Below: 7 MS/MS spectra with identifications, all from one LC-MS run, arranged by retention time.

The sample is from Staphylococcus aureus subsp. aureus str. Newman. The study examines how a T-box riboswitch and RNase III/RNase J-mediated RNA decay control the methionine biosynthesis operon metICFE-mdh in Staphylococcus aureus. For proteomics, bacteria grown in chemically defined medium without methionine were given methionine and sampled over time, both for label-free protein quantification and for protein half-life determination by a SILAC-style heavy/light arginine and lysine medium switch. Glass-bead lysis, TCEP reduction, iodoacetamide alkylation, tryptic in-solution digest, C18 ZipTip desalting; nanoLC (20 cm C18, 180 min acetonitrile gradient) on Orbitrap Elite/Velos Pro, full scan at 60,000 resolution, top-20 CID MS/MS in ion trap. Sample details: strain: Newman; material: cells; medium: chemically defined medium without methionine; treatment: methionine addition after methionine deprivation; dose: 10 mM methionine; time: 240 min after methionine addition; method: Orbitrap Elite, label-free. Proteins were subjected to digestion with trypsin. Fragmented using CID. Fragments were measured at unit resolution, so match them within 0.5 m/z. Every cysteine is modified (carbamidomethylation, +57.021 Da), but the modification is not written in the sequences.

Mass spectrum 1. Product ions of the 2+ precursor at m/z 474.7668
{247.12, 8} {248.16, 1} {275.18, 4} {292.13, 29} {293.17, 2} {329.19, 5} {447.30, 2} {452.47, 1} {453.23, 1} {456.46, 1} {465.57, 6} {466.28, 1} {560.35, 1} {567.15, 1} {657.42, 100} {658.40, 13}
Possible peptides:
1. YKPITNGR 90%
Theoretical neutral mass: 947.5189 Da
Precursor error: +0.2 ppm
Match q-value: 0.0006
Annotated peaks:
{247.12, 8}[?] {248.16, 1}[?] {275.18, 4}[b2-NH3] {292.13, 29}[b2] {293.17, 2}[?] {329.19, 5}[?] {447.30, 2}[?] {452.47, 1}[?] {453.23, 1}[?] {456.46, 1}[?] {465.57, 6}[?] {466.28, 1}[?] {560.35, 1}[?] {567.15, 1}[?] {657.42, 100}[y6] {658.40, 13}[y6+i]

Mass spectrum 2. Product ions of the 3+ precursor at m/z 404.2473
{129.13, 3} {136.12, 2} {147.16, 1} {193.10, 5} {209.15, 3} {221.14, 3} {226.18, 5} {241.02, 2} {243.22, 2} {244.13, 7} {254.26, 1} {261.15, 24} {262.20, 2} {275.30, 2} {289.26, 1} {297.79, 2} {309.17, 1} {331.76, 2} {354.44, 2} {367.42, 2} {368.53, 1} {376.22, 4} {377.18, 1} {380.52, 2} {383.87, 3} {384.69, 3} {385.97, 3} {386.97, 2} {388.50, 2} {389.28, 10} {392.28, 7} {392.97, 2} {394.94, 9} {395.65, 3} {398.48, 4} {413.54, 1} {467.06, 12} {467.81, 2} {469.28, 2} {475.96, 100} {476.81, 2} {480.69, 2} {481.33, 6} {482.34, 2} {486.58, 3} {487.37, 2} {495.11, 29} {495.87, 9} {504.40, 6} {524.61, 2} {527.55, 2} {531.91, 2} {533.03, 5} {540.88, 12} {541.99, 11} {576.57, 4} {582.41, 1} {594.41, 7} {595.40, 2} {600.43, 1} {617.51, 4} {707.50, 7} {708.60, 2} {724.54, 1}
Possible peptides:
1. RPINLLKDNK 99%
Theoretical neutral mass: 1209.7194 Da
Precursor error: +0.6 ppm
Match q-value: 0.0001
Annotated peaks:
{129.13, 3}[?] {136.12, 2}[?] {147.16, 1}[?] {193.10, 5}[?] {209.15, 3}[?] {221.14, 3}[?] {226.18, 5}[a2] {241.02, 2}[?] {243.22, 2}[?] {244.13, 7}[?] {254.26, 1}[?] {261.15, 24}[y2] {262.20, 2}[?] {275.30, 2}[?] {289.26, 1}[?] {297.79, 2}[b5(2+)] {309.17, 1}[?] {331.76, 2}[?] {354.44, 2}[?] {367.42, 2}[?] {368.53, 1}[?] {376.22, 4}[y3] {377.18, 1}[y3+i] {380.52, 2}[?] {383.87, 3}[?] {384.69, 3}[?] {385.97, 3}[?] {386.97, 2}[?] {388.50, 2}[?] {389.28, 10}[?] {392.28, 7}[?] {392.97, 2}[?] {394.94, 9}[?] {395.65, 3}[?] {398.48, 4}[?] {413.54, 1}[?] {467.06, 12}[b8-H2O(2+)] {467.81, 2}[?] {469.28, 2}[?] {475.96, 100}[b8(2+)] {476.81, 2}[?] {480.69, 2}[?] {481.33, 6}[b4] {482.34, 2}[b4+i] {486.58, 3}[?] {487.37, 2}[?] {495.11, 29}[?] {495.87, 9}[?] {504.40, 6}[y4] {524.61, 2}[?] {527.55, 2}[?] {531.91, 2}[?] {533.03, 5}[b9(2+)] {540.88, 12}[?] {541.99, 11}[?] {576.57, 4}[?] {582.41, 1}[?] {594.41, 7}[b5] {595.40, 2}[b5+i] {600.43, 1}[?] {617.51, 4}[y5] {707.50, 7}[b6] {708.60, 2}[b6+i] {724.54, 1}[?]

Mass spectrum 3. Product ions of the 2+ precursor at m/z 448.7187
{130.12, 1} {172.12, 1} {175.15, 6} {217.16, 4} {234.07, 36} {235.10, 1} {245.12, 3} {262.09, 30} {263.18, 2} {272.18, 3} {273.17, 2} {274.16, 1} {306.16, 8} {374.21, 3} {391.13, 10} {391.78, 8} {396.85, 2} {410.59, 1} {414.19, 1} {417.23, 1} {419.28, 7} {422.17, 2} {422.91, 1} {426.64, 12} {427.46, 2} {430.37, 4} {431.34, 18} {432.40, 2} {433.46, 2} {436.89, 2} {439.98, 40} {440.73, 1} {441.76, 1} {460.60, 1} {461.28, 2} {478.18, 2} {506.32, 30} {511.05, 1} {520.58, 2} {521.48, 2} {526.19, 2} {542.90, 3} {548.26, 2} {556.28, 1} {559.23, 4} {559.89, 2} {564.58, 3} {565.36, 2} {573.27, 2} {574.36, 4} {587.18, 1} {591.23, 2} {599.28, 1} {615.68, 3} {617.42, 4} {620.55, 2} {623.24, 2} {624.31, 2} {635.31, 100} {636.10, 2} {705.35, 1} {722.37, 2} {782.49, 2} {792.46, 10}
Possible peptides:
1. NFESLMR 99%
Theoretical neutral mass: 895.4222 Da
Precursor error: +0.7 ppm
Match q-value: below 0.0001
Annotated peaks:
{130.12, 1}[?] {172.12, 1}[?] {175.15, 6}[y1] {217.16, 4}[?] {234.07, 36}[a2] {235.10, 1}[?] {245.12, 3}[b2-NH3] {262.09, 30}[b2] {263.18, 2}[?] {272.18, 3}[?] {273.17, 2}[?] {274.16, 1}[?] {306.16, 8}[y2] {374.21, 3}[b3-NH3] {391.13, 10}[b3] {391.78, 8}[y6(2+)] {396.85, 2}[?] {410.59, 1}[?] {414.19, 1}[?] {417.23, 1}[?] {419.28, 7}[y3] {422.17, 2}[?] {422.91, 1}[?] {426.64, 12}[?] {427.46, 2}[?] {430.37, 4}[?] {431.34, 18}[?] {432.40, 2}[?] {433.46, 2}[?] {436.89, 2}[?] {439.98, 40}[precursor-H2O(2+)] {440.73, 1}[?] {441.76, 1}[?] {460.60, 1}[?] {461.28, 2}[b4-NH3] {478.18, 2}[b4] {506.32, 30}[y4] {511.05, 1}[?] {520.58, 2}[?] {521.48, 2}[?] {526.19, 2}[?] {542.90, 3}[?] {548.26, 2}[?] {556.28, 1}[?] {559.23, 4}[?] {559.89, 2}[?] {564.58, 3}[?] {565.36, 2}[?] {573.27, 2}[b5-H2O] {574.36, 4}[b5-NH3] {587.18, 1}[?] {591.23, 2}[b5] {599.28, 1}[?] {615.68, 3}[?] {617.42, 4}[?] {620.55, 2}[?] {623.24, 2}[?] {624.31, 2}[?] {635.31, 100}[y5] {636.10, 2}[?] {705.35, 1}[?] {722.37, 2}[?] {782.49, 2}[?] {792.46, 10}[?]

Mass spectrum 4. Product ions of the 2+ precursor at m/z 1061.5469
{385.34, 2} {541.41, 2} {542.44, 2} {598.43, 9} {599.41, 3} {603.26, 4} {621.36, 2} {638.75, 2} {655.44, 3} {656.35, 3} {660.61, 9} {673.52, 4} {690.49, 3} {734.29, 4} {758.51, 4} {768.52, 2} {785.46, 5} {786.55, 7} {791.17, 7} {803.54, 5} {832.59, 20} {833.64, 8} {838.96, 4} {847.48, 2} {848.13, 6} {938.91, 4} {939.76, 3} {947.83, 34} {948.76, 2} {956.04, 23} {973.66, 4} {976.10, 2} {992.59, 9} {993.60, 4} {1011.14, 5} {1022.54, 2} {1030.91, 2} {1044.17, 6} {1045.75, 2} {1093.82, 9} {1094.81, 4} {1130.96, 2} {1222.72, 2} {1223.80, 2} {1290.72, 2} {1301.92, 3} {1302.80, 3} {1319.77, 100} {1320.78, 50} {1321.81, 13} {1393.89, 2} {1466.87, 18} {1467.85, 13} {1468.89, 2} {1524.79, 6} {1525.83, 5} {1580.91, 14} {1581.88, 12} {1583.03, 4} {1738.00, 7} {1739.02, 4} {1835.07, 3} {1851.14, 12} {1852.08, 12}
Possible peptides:
1. LDSLLNFPETCPHGGVIPR 99%
Theoretical neutral mass: 2121.0677 Da
Precursor error: +5.4 ppm
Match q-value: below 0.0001
Annotated peaks:
{385.34, 2}[y3] {541.41, 2}[y5] {542.44, 2}[b5] {598.43, 9}[y6] {599.41, 3}[y6+i] {603.26, 4}[?] {621.36, 2}[?] {638.75, 2}[?] {655.44, 3}[?] {656.35, 3}[b6] {660.61, 9}[y12(2+)] {673.52, 4}[?] {690.49, 3}[?] {734.29, 4}[?] {758.51, 4}[?] {768.52, 2}[?] {785.46, 5}[b7-H2O] {786.55, 7}[b7-NH3] {791.17, 7}[y14(2+)] {803.54, 5}[b7] {832.59, 20}[y8] {833.64, 8}[y8+i] {838.96, 4}[?] {847.48, 2}[y15(2+)] {848.13, 6}[?] {938.91, 4}[?] {939.76, 3}[?] {947.83, 34}[y17(2+)] {948.76, 2}[?] {956.04, 23}[?] {973.66, 4}[?] {976.10, 2}[?] {992.59, 9}[y9] {993.60, 4}[y9+i] {1011.14, 5}[?] {1022.54, 2}[?] {1030.91, 2}[?] {1044.17, 6}[?] {1045.75, 2}[?] {1093.82, 9}[y10] {1094.81, 4}[y10+i] {1130.96, 2}[?] {1222.72, 2}[y11] {1223.80, 2}[?] {1290.72, 2}[b11] {1301.92, 3}[?] {1302.80, 3}[y12-NH3] {1319.77, 100}[y12] {1320.78, 50}[y12+i] {1321.81, 13}[?] {1393.89, 2}[?] {1466.87, 18}[y13] {1467.85, 13}[y13+i] {1468.89, 2}[?] {1524.79, 6}[b13] {1525.83, 5}[b13+i] {1580.91, 14}[y14] {1581.88, 12}[b14] {1583.03, 4}[b14+i] {1738.00, 7}[b16] {1739.02, 4}[b16+i] {1835.07, 3}[?] {1851.14, 12}[b17] {1852.08, 12}[b17+i]

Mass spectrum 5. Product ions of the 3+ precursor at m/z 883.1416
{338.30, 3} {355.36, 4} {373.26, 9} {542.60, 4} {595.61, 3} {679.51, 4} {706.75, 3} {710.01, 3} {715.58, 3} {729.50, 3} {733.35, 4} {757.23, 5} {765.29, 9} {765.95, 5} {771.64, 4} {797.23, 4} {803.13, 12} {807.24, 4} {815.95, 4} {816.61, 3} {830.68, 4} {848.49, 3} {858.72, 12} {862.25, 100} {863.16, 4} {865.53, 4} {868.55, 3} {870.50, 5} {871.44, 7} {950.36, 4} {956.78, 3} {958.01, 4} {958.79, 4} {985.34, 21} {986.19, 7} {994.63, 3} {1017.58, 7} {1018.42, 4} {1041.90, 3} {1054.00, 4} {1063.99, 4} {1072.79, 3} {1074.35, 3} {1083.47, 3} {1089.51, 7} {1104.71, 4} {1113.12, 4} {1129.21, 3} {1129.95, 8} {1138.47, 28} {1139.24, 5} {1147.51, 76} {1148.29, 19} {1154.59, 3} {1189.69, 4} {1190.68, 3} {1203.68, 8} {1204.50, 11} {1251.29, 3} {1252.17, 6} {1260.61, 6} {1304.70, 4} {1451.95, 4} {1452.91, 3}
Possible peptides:
1. KLLPNIPHVAIFDTAFHQTMPEK 99%
Theoretical neutral mass: 2646.3992 Da
Precursor error: +1.4 ppm
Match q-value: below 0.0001
Annotated peaks:
{338.30, 3}[b3-NH3] {355.36, 4}[?] {373.26, 9}[y3] {542.60, 4}[?] {595.61, 3}[?] {679.51, 4}[b6] {706.75, 3}[?] {710.01, 3}[?] {715.58, 3}[?] {729.50, 3}[?] {733.35, 4}[y6] {757.23, 5}[?] {765.29, 9}[y20(3+)] {765.95, 5}[?] {771.64, 4}[?] {797.23, 4}[?] {803.13, 12}[y21(3+)] {807.24, 4}[?] {815.95, 4}[?] {816.61, 3}[?] {830.68, 4}[?] {848.49, 3}[?] {858.72, 12}[?] {862.25, 100}[?] {863.16, 4}[?] {865.53, 4}[?] {868.55, 3}[?] {870.50, 5}[y7] {871.44, 7}[?] {950.36, 4}[?] {956.78, 3}[?] {958.01, 4}[?] {958.79, 4}[?] {985.34, 21}[y17(2+)] {986.19, 7}[?] {994.63, 3}[?] {1017.58, 7}[y8] {1018.42, 4}[y8+i] {1041.90, 3}[?] {1054.00, 4}[?] {1063.99, 4}[?] {1072.79, 3}[b19(2+)] {1074.35, 3}[?] {1083.47, 3}[?] {1089.51, 7}[?] {1104.71, 4}[?] {1113.12, 4}[?] {1129.21, 3}[?] {1129.95, 8}[?] {1138.47, 28}[b20(2+) or y20-H2O(2+)] {1139.24, 5}[?] {1147.51, 76}[y20(2+)] {1148.29, 19}[?] {1154.59, 3}[?] {1189.69, 4}[y10] {1190.68, 3}[y10+i] {1203.68, 8}[y21(2+)] {1204.50, 11}[?] {1251.29, 3}[?] {1252.17, 6}[?] {1260.61, 6}[?] {1304.70, 4}[y11] {1451.95, 4}[?] {1452.91, 3}[?]

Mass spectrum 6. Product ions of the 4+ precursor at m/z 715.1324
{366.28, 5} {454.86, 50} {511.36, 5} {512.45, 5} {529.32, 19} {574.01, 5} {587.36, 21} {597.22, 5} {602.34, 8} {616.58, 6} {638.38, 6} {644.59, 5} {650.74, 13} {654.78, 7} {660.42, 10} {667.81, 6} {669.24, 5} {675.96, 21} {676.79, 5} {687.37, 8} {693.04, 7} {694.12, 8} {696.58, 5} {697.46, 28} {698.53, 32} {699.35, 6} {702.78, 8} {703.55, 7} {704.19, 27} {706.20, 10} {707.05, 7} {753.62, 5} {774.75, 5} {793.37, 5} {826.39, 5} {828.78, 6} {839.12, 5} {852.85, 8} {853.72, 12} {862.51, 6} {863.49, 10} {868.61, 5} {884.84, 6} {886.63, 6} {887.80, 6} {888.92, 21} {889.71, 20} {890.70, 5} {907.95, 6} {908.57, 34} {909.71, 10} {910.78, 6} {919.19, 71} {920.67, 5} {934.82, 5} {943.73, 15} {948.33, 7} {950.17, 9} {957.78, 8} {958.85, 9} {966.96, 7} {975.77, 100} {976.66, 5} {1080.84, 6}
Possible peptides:
1. SLAQETHEIIETNKEIIPIYNFVR 99%
Theoretical neutral mass: 2856.5022 Da
Precursor error: -0.6 ppm
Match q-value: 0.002
Annotated peaks:
{366.28, 5}[?] {454.86, 50}[y7(2+)] {511.36, 5}[?] {512.45, 5}[?] {529.32, 19}[b5] {574.01, 5}[?] {587.36, 21}[?] {597.22, 5}[?] {602.34, 8}[a6] {616.58, 6}[?] {638.38, 6}[?] {644.59, 5}[?] {650.74, 13}[b17(3+)] {654.78, 7}[?] {660.42, 10}[?] {667.81, 6}[?] {669.24, 5}[?] {675.96, 21}[?] {676.79, 5}[?] {687.37, 8}[?] {693.04, 7}[?] {694.12, 8}[?] {696.58, 5}[?] {697.46, 28}[?] {698.53, 32}[y5] {699.35, 6}[y5+i] {702.78, 8}[?] {703.55, 7}[?] {704.19, 27}[?] {706.20, 10}[?] {707.05, 7}[?] {753.62, 5}[y12(2+)] {774.75, 5}[?] {793.37, 5}[?] {826.39, 5}[?] {828.78, 6}[?] {839.12, 5}[?] {852.85, 8}[?] {853.72, 12}[b15-H2O(2+)] {862.51, 6}[?] {863.49, 10}[?] {868.61, 5}[?] {884.84, 6}[?] {886.63, 6}[?] {887.80, 6}[?] {888.92, 21}[?] {889.71, 20}[?] {890.70, 5}[?] {907.95, 6}[?] {908.57, 34}[y7] {909.71, 10}[y7+i] {910.78, 6}[?] {919.19, 71}[b16(2+)] {920.67, 5}[?] {934.82, 5}[?] {943.73, 15}[?] {948.33, 7}[?] {950.17, 9}[?] {957.78, 8}[?] {958.85, 9}[?] {966.96, 7}[?] {975.77, 100}[b17(2+)] {976.66, 5}[?] {1080.84, 6}[b19(2+)]

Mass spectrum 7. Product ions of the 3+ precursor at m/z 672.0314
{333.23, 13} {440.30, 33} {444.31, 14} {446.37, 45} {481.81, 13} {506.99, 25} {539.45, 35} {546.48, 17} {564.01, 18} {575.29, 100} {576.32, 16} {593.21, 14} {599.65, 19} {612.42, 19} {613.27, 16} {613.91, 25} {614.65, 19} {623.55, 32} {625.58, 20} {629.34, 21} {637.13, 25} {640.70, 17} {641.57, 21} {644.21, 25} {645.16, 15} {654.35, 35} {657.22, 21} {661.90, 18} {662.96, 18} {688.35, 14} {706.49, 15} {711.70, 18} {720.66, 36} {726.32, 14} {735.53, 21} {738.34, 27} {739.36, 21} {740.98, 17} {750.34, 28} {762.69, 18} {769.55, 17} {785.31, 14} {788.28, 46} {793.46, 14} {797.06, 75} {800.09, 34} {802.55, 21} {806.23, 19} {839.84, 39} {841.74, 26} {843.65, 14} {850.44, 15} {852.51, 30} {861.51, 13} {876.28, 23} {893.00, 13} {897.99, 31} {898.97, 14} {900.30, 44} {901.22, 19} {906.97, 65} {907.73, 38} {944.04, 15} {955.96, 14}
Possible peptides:
1. KVLVVTENEDVNVELSAR 99%
Theoretical neutral mass: 2013.0742 Da
Precursor error: -0.9 ppm
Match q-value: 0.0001
Annotated peaks:
{333.23, 13}[y3] {440.30, 33}[b4] {444.31, 14}[?] {446.37, 45}[y4] {481.81, 13}[?] {506.99, 25}[b9(2+)] {539.45, 35}[b5] {546.48, 17}[?] {564.01, 18}[?] {575.29, 100}[y5] {576.32, 16}[y5+i] {593.21, 14}[?] {599.65, 19}[?] {612.42, 19}[?] {613.27, 16}[?] {613.91, 25}[b11(2+)] {614.65, 19}[?] {623.55, 32}[y11(2+)] {625.58, 20}[?] {629.34, 21}[?] {637.13, 25}[?] {640.70, 17}[?] {641.57, 21}[?] {644.21, 25}[?] {645.16, 15}[?] {654.35, 35}[?] {657.22, 21}[?] {661.90, 18}[?] {662.96, 18}[?] {688.35, 14}[?] {706.49, 15}[?] {711.70, 18}[?] {720.66, 36}[b13(2+)] {726.32, 14}[?] {735.53, 21}[?] {738.34, 27}[y13(2+)] {739.36, 21}[?] {740.98, 17}[?] {750.34, 28}[?] {762.69, 18}[?] {769.55, 17}[b7] {785.31, 14}[?] {788.28, 46}[y7 or y14(2+)] {793.46, 14}[?] {797.06, 75}[?] {800.09, 34}[?] {802.55, 21}[?] {806.23, 19}[?] {839.84, 39}[?] {841.74, 26}[b15(2+)] {843.65, 14}[?] {850.44, 15}[?] {852.51, 30}[?] {861.51, 13}[?] {876.28, 23}[?] {893.00, 13}[?] {897.99, 31}[?] {898.97, 14}[?] {900.30, 44}[?] {901.22, 19}[?] {906.97, 65}[?] {907.73, 38}[?] {944.04, 15}[?] {955.96, 14}[?]